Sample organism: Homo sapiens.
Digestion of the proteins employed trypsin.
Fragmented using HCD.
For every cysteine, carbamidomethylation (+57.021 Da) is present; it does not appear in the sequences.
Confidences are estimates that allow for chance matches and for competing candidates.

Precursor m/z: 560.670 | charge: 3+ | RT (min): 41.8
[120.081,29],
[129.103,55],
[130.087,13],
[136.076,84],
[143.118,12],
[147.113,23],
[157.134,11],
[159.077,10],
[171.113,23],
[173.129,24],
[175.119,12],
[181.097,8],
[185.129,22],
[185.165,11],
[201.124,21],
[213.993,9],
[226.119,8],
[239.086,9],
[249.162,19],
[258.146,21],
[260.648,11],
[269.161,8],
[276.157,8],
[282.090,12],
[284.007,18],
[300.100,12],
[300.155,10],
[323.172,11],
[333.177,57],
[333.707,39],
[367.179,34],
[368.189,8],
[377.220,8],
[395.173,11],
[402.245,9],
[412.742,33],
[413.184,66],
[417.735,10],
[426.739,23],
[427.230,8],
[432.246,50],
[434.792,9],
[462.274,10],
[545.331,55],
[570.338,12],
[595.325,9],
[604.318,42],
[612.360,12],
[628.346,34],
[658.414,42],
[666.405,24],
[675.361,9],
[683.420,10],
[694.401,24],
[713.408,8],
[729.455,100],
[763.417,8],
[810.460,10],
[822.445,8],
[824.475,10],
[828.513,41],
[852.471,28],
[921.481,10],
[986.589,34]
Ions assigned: 147.11: y1 +K, 276.16: y2 +E, 333.18: y3 +G, 432.25: y4 +V, 545.33: y5 +L, 658.41: y6 +L, 729.46: y7 +A, 828.51: y8 +V, 986.59: y10 +SA, 171.11: b1 +[Acetyl]-K, 694.40: b6, 852.47: b8 +SA, 426.74: b8^2, 129.10: y1-H2O, 130.09: y1-NH3, 258.15: y2-H2O, 763.42: b7-H2O, 417.74: b8-H2O^2, 143.12: a1, 666.41: a6, 824.48: a8, 157.13: internal-AL-CO, 159.08: internal-SA, 185.13: internal-AL
Interpretation: [Acetyl]-KRPNGVSAVALLVGEK (highly likely)
Elemental formula: C74H130N22O22 | Intensity explained: 50% | Cleavages seen: 10 of 15 | Protein match: Splicing factor C9orf78 (C9orf78, Q9NZ63) | Location: 42-57 | Organism: Homo sapiens